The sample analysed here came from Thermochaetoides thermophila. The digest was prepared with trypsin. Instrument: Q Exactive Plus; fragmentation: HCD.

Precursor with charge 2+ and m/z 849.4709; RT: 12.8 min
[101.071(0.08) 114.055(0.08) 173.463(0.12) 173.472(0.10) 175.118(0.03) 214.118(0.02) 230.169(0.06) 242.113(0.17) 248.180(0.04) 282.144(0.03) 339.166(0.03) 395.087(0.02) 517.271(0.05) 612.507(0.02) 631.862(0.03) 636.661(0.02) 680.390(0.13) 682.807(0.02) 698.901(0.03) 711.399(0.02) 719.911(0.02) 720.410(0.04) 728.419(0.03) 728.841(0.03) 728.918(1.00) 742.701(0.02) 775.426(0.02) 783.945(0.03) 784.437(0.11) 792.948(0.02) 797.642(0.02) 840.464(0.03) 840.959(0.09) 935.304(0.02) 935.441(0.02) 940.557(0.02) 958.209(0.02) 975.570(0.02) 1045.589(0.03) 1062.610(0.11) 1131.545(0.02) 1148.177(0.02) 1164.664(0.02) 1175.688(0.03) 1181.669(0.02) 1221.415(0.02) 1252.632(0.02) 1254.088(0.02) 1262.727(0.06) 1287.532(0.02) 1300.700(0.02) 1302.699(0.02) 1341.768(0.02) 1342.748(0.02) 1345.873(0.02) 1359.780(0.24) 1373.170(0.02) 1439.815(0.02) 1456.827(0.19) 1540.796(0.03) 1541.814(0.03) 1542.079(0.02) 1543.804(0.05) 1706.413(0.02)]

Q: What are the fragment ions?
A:
101.071 imm(Q)
114.055 b1
175.118 y1
214.118 a2
230.169 whole tag
242.113 b2
282.144 int(PPS)
339.166 b3
517.271 y5
631.862 y10^2
680.390 y11^2
719.911 y12-H2O^2
720.410 y12-NH3^2
728.918 y12^2
783.945 y13-H2O^2
784.437 y13-NH3^2
792.948 y13^2
840.464 parent-H2O^2
840.959 parent-NH3^2
975.570 y7
1045.589 y8-NH3
1062.610 y8
1175.688 y9
1181.669 b9
1262.727 y10
1341.768 y11-H2O
1342.748 y11-NH3
1359.780 y11
1456.827 y12

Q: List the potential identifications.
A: [Acetyl]-AQPPSISTK[TMT6plex]PASSR (secure, 99%)

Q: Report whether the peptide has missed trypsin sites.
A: None.